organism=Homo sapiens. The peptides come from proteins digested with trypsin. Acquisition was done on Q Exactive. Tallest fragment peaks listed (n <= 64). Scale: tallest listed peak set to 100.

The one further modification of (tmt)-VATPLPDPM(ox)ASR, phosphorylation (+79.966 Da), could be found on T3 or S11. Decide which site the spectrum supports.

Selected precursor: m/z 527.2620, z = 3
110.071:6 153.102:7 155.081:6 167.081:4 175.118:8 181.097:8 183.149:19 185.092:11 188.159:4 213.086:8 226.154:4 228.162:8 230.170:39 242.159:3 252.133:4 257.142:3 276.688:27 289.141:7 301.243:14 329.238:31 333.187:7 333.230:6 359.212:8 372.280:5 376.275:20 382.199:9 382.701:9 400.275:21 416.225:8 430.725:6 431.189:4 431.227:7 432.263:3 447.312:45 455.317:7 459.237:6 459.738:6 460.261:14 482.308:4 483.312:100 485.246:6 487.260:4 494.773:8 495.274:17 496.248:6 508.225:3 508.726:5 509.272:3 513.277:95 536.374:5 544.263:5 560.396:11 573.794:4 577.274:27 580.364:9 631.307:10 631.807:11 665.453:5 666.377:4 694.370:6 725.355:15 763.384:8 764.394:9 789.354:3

The location is T3: (tmt)-VAT(ph)PLPDPM(ox)ASR. A modification at T3 accounts for y5++ at 289.141, y3+ at 333.187 and y5+ at 577.274, whereas one at S11 does not.

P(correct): 99%
Annotation:
mz,ion
175.12,y1+
230.17,intact tag
257.14,y5-CH4SO++
289.14,y5++
301.24,a1+
329.24,b1+
333.19,y3+
372.28,a2+
400.28,b2+
416.23,y4-CH4SO+
483.31,b3-H3PO4+
513.28,y5-CH4SO+
577.27,y5+
580.36,b4-H3PO4+
725.36,y7-CH4SO+
789.35,y7+